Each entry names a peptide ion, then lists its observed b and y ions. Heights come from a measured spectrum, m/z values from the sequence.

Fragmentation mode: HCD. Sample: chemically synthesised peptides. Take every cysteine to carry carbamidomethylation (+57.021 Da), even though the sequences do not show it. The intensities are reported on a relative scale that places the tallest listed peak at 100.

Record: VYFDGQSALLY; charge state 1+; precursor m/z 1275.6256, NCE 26
> 263.1390 | 7 <b2>
> 410.2074 | 4 <b3>
> 525.2344 | 8 <b4>
> 710.3144 | 35 <b6>
> 797.3464 | 21 <b7>
> 868.3835 | 62 <b8>
> 981.4677 | 100 <b9>
> 1013.4938 | 9 <y9>
> 1094.5516 | 65 <b10>

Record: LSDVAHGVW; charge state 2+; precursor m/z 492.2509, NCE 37
> 201.1234 | 43 <b2>
> 205.0972 | 64 <y1>
> 304.1656 | 5 <y2>
> 312.1610 | 8 <b6++>
> 316.1503 | 21 <b3>
> 340.6718 | 3 <b7++>
> 361.1870 | 3 <y3>
> 415.2187 | 4 <b4>
> 486.2558 | 3 <b5>
> 498.2459 | 100 <y4>
> 569.2831 | 25 <y5>
> 623.3148 | 8 <b6>
> 668.3515 | 15 <y6>
> 680.3362 | 39 <b7>
> 779.4046 | 5 <b8>
> 783.3784 | 19 <y7>
> 870.4105 | 37 <y8>

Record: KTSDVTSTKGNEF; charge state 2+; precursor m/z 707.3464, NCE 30
> 230.1499 | 49 <b2>
> 317.1819 | 16 <b3>
> 432.2089 | 55 <b4>
> 531.2773 | 49 <b5>
> 560.2856 | 35 <b11++>
> 594.2882 | 45 <y5>
> 624.8069 | 89 <b12++>
> 632.3250 | 29 <b6>
> 695.3359 | 29 <y6>
> 719.3570 | 24 <b7>
> 782.3679 | 62 <y7>
> 820.4047 | 33 <b8>
> 883.4156 | 100 <y8>
> 948.4996 | 38 <b9>
> 982.4840 | 49 <y9>
> 1097.5110 | 18 <y10>
> 1184.5430 | 96 <y11>
> 1285.5907 | 82 <y12>

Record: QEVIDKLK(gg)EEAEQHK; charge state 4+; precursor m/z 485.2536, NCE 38
> 147.1128 | 38 <y1>
> 206.6188 | 4 <y3++>
> 258.1085 | 21 <b2>
> 271.1401 | 23 <y4++>
> 284.1717 | 100 <y2>
> 306.6586 | 16 <y5++>
> 357.1768 | 6 <b3>
> 412.2303 | 30 <y3>
> 451.9089 | 4 <y10+++>
> 490.2512 | 7 <y11+++>
> 541.2729 | 62 <y4>
> 556.7702 | 21 <y8++>
> 612.3100 | 78 <y5>
> 613.3122 | 40 <y9++>
> 677.3597 | 28 <y10++>
> 734.8732 | 75 <y11++>
> 741.3526 | 51 <y6>
> 791.4152 | 27 <y12++>
> 826.4669 | 7 <b7>
> 870.3952 | 67 <y7>
> 1112.5331 | 29 <y8>
> 1225.6172 | 13 <y9>

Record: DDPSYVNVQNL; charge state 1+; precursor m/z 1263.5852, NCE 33
> 132.1019 | 5 <y1>
> 231.0612 | 5 <b2>
> 246.1448 | 11 <y2>
> 328.1139 | 17 <b3>
> 374.2034 | 30 <y3>
> 415.1460 | 32 <b4>
> 473.2718 | 6 <y4>
> 578.2093 | 51 <b5>
> 587.3148 | 7 <y5>
> 677.2777 | 100 <b6>
> 686.3832 | 5 <y6>
> 791.3206 | 42 <b7>
> 890.3890 | 52 <b8>
> 1018.4476 | 7 <b9>
> 1033.5312 | 5 <y9>

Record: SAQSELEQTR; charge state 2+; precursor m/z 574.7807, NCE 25
> 159.0764 | 25 <b2>
> 175.1190 | 7 <y1>
> 276.1666 | 14 <y2>
> 287.1350 | 21 <b3>
> 374.1670 | 12 <b4>
> 404.2252 | 23 <y3>
> 495.7462 | 59 <y8++>
> 503.2096 | 11 <b5>
> 531.2647 | 5 <y9++>
> 533.2678 | 46 <y4>
> 616.2937 | 7 <b6>
> 646.3519 | 53 <y5>
> 745.3363 | 4 <b7>
> 775.3945 | 28 <y6>
> 862.4265 | 100 <y7>
> 873.3948 | 2 <b8>
> 974.4425 | 4 <b9>
> 990.4850 | 16 <y8>

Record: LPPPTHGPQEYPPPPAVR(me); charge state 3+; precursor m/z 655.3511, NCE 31
> 189.1346 | 4 <y1>
> 211.1441 | 17 <b2>
> 277.1765 | 8 <y5++>
> 325.7029 | 16 <y6++>
> 374.2292 | 39 <y7++>
> 456.2929 | 5 <y4>
> 527.7695 | 7 <b10++>
> 553.3456 | 17 <y5>
> 609.3011 | 4 <b11++>
> 650.3984 | 39 <y6>
> 729.8781 | 4 <y13++>
> 747.4512 | 59 <y7>
> 780.4019 | 2 <y14++>
> 828.9283 | 7 <y15++>
> 877.4547 | 100 <y16++>
> 925.9810 | 4 <y17++>
> 1039.5571 | 2 <y9>
> 1054.5316 | 7 <b10>
> 1217.5950 | 13 <b11>
> 1264.6685 | 2 <y11>
> 1321.6899 | 3 <y12>

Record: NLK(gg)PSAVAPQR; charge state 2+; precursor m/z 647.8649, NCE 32
> 228.1343 | 2 <b2>
> 400.2303 | 4 <y3>
> 413.2325 | 2 <y8++>
> 470.2722 | 37 <b3>
> 471.2674 | 10 <y4>
> 534.3015 | 14 <y9++>
> 570.3358 | 2 <y5>
> 590.8435 | 2 <y10++>
> 728.4050 | 3 <y7>
> 825.4577 | 100 <y8>
> 1067.5956 | 7 <y9>